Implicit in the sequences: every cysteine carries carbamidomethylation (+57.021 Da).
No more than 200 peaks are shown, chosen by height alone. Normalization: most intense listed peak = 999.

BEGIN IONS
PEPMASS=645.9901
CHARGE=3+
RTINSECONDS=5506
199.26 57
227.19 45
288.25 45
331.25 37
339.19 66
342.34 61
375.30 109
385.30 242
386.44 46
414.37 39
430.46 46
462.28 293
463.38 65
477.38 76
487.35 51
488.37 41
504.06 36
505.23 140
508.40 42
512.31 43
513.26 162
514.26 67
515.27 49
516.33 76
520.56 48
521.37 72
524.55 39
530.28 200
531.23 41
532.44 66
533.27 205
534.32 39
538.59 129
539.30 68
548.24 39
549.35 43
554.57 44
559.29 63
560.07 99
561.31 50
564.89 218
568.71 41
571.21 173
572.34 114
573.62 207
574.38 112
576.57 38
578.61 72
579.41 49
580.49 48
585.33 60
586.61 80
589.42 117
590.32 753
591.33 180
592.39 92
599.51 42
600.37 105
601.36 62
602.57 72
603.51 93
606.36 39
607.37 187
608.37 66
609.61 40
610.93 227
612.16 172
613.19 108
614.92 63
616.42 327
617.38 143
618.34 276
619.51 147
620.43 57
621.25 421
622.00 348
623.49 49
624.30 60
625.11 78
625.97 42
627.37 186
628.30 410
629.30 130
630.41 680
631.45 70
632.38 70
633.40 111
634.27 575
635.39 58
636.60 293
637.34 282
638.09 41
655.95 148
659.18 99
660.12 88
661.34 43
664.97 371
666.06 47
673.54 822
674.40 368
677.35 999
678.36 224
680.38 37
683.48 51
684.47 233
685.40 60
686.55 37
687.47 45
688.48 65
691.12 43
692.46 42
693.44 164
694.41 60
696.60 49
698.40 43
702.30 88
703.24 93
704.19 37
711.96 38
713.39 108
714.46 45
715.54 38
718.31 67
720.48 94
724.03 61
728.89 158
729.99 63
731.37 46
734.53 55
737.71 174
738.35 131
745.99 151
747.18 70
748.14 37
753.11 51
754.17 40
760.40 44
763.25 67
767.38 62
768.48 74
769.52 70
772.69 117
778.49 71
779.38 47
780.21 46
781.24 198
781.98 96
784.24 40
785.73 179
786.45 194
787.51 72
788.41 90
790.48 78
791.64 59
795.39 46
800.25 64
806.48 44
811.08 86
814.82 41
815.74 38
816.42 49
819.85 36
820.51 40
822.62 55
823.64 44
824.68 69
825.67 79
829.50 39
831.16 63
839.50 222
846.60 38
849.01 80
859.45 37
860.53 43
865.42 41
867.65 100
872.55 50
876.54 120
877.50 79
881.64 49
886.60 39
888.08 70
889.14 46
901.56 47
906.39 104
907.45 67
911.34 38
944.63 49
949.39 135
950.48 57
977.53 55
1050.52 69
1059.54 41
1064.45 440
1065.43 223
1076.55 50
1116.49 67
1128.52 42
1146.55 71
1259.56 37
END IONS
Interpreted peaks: y2 288.25; y3 375.30; y4 462.28; y4 iso1 463.38; b9^2 530.28; y5 533.27; y5 iso1 534.32; b5 559.29; b10-18^2 564.89; b10^2 573.62; y6 590.32; y6 iso1 591.33; y12^2 or b11-18^2 621.25; b11^2 630.41; b12-18^2 664.97; b12^2 673.54; y7 677.35; b13-18^2 693.44; b13^2 702.30; b15^2 781.24; y8 790.48; y16^2 876.54; b9 1059.54; b10 1146.55; b11 1259.56
Peptide call: SPIFNHFSESLSGASSIR
Reliability: 0.99
Mods: none
Formula: C85H130N24O28
Calculated monoisotopic mass: 1934.9486 Da
Precursor mass error: -0.1 ppm
Matched intensity: 29%
Cleavages seen: 10 of 17
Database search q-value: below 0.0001
Precursor neutral mass: 1934.948 Da
Order not fixed by the main ion series: S1-P2, I3-N5, H6-E9, I17-R18

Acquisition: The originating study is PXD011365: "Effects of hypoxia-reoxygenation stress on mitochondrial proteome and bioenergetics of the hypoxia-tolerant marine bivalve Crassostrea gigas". Organism of origin: Magallana gigas. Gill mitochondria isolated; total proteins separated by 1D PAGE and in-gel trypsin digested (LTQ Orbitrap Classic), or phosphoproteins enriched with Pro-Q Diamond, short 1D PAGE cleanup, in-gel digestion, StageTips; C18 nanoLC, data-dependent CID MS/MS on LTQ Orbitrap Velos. Sample conditions: material: gill mitochondria; extract: phosphoprotein-enriched mitochondrial proteins. Digest: trypsin. Peptide fragmentation: CID. MS2 resolution: low (0.5 m/z tolerance).